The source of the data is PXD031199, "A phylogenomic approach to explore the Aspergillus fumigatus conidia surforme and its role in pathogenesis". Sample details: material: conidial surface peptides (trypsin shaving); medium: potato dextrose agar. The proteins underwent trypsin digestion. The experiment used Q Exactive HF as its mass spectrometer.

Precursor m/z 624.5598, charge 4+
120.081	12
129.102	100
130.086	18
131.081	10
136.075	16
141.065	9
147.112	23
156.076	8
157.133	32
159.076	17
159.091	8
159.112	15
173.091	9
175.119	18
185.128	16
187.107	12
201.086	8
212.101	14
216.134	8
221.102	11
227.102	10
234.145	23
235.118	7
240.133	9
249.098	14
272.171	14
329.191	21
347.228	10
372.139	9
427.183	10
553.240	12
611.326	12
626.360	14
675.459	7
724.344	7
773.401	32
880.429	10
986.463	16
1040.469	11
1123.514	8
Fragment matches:
y1-H2O: 129.102
y1-NH3: 130.086
immonium Y: 136.075
y1: 147.112
a2: 157.133
b2: 185.128
y2-H2O: 216.134
y2: 234.145
y3: 347.228
int. PEAE: 427.183
int. PDRNK: 611.326
y7: 773.401
Putative peptide: LASAEQHPDRNKPYDPEAELSK [0.60]; or other [0.40]
Measured neutral mass: 2494.210 Da